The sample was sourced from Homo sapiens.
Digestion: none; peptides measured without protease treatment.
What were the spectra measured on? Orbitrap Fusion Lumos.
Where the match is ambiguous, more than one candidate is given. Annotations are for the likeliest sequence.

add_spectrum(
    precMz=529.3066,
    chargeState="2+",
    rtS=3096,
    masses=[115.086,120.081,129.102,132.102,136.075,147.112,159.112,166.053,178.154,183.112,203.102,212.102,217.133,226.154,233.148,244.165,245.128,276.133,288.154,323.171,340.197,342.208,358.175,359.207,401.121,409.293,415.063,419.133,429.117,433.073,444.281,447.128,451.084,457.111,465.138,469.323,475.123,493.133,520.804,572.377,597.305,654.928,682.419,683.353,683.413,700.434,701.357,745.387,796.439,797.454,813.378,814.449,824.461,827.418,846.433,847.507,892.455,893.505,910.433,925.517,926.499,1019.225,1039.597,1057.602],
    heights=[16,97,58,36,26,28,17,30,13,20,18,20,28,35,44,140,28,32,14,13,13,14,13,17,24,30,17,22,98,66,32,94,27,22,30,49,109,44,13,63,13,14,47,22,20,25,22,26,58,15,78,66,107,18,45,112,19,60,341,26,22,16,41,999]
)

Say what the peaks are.
147.112 y1; 244.165 y2; 444.281 y4; 572.377 y5; 700.434 y6; 847.507 y7; 358.175 b3; 701.357 b6; 814.449 b7; 129.102 y1-H2O; 226.154 y2-H2O; 682.419 y6-H2O; 683.413 y6-NH3; 342.208 y6-NH3(2+); 597.305 b5-NH3; 683.353 b6-H2O; 796.439 b7-H2O; 183.112 a2; 1057.602 precursor; 120.081 imm. F

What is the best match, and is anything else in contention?
(pyro)-QVFQKSLPK
Chance of being right: 99%
Alternative assignments: none